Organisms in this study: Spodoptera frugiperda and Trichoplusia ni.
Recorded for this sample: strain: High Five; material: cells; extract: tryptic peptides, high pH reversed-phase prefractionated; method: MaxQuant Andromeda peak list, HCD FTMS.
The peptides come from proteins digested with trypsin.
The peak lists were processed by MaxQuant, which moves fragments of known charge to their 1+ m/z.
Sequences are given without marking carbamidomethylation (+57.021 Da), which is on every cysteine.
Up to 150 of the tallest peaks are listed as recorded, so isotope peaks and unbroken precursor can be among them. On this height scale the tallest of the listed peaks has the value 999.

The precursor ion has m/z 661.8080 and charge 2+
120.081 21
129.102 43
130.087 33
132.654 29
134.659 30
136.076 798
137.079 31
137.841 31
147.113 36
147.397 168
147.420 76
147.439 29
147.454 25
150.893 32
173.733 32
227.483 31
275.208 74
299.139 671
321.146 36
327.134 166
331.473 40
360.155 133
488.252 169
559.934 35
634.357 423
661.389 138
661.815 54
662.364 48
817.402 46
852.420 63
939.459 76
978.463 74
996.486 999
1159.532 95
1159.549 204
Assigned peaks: 120.081 = Imm-F, 129.102 = y1-H2O+, 130.087 = y1-NH3+, 136.076 = Imm-Y, 137.079 = Imm-Y isotope, 147.113 = y1+, 275.208 = y2+, 299.139 = a2+, 327.134 = b2+, 360.155 = internal-PFD, 488.252 = internal-PFDK, 634.357 = y5+, 939.459 = y8+, 978.463 = y9-H2O+, 996.486 = y9+, 1159.549 = y10+
Peptide candidates:
1. YYGSSMPFDKK (99%)
Modified residues: none; Bonds covered: 6 of 10; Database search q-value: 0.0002; Protein match: Lysosomal Pro-X carboxypeptidase (LOC113501510, A0A7E5WDH8); Observed mass: 1321.601 Da